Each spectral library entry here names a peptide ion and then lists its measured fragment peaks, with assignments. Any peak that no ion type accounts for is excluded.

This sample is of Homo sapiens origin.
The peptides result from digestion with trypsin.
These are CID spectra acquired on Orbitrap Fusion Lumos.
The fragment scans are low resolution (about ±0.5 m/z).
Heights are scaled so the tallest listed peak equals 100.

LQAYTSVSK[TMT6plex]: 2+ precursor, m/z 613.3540
1. 242.02/14 = b2
2. 313.18/11 = b3
3. 376.29/32 = y1
4. 377.23/7 = y1 isotope
5. 463.30/100 = y2
6. 464.37/7 = y2 isotope
7. 476.22/8 = b4
8. 560.33/8 = b5-NH3
9. 562.33/16 = y3
10. 577.15/16 = b5
11. 578.04/7 = b5 isotope
12. 604.41/49 = prec-H2O²⁺
13. 649.44/36 = y4
14. 745.40/24 = b7-H2O
15. 750.44/41 = y5
16. 763.43/33 = b7
17. 832.48/9 = b8-H2O
18. 850.34/9 = b8
19. 913.59/17 = y6
20. 984.61/34 = y7
21. 985.57/6 = y7 isotope
Conf.: 99%

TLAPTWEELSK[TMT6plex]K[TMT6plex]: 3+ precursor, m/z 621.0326
1. 187.15/6 = a2
2. 215.08/9 = b2
3. 286.07/9 = b3
4. 367.28/7 = y2²⁺
5. 376.22/14 = y1
6. 377.06/2 = y1 isotope
7. 410.77/6 = y3²⁺
8. 526.09/100 = y9³⁺
9. 531.82/5 = y5²⁺
10. 549.73/83 = y10³⁺
11. 596.27/9 = y6²⁺
12. 670.37/3 = b6
13. 689.27/4 = y7²⁺
14. 734.33/9 = b11-H2O²⁺
15. 740.00/5 = y8²⁺
16. 743.49/12 = b11²⁺
17. 788.39/66 = y9²⁺
18. 824.11/79 = y10²⁺
Conf.: 99%

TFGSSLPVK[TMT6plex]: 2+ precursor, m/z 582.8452
1. 221.05/2 = a2
2. 376.24/7 = y1
3. 393.20/2 = b4
4. 458.85/4 = y7²⁺
5. 475.27/3 = y2
6. 572.38/100 = y3
7. 573.51/23 = y3 isotope
8. 575.24/19 = b6-H2O
9. 576.24/3 = b6-H2O isotope
10. 593.24/20 = b6
11. 594.20/4 = b6 isotope
12. 685.43/9 = y4
13. 789.42/2 = b8
14. 916.49/5 = y7
Conf.: 99%